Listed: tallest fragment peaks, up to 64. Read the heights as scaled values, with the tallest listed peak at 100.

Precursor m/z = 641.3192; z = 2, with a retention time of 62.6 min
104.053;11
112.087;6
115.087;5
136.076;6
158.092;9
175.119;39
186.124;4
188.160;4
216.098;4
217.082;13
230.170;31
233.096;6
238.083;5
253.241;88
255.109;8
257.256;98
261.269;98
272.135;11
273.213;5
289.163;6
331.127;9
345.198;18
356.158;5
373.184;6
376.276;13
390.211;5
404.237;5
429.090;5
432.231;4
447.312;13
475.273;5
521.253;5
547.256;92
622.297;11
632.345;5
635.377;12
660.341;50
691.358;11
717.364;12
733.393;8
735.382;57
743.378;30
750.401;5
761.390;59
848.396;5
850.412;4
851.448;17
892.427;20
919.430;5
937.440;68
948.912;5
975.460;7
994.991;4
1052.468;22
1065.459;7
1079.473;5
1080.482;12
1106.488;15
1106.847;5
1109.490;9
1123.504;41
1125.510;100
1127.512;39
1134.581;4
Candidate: [+229.1629]-DSDITMTNR
Confidence in the match: high
Runners-up: -
Modifications: a TMT 6/10/11-plex tag on the N-terminus
Elemental formula: C48[13C]4H89N14[15N]O20S
Precursor mass error: +0.4 ppm
Explained intensity: 46%
Bonds covered: 8 of 8
Protein: Rieske domain-containing protein (MGAL_10B086507, A0A8B6CDT6)
Location: 778-786
Neutral mass: 1280.624 Da
Stretches of unproven order: none
Interpreted peaks: 104.053 is imm(M), 112.087 is imm(R-NH3), 158.092 is y1-NH3, 175.119 is y1, 216.098 is internal TN, 230.170 is tag ion, 233.096 is internal TM, 272.135 is y2-NH3, 289.163 is y2, 345.198 is b1, 373.184 is y3-NH3, 390.211 is y3, 404.237 is a2, 432.231 is b2, 521.253 is y4, 547.256 is b3, 622.297 is y5, 632.345 is a4, 660.341 is b4, 717.364 is y6-H2O, 733.393 is a5, 735.382 is y6, 743.378 is b5-H2O, 761.390 is b5, 850.412 is y7, 892.427 is b6, 919.430 is y8-H2O, 937.440 is y8, 975.460 is b7-H2O

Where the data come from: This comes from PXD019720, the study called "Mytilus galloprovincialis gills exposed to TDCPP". The material is from Mytilus galloprovincialis. Experimental condition: run type: fraction series; material: gills; mixed conditions: control, solvent control (acetone) and TDCPP 10 µg/L at 7 and 28 days; extract: high pH reversed-phase peptide fraction; fraction: fraction 1. Proteolysis: trypsin. MS/MS acquired on LTQ Orbitrap Elite.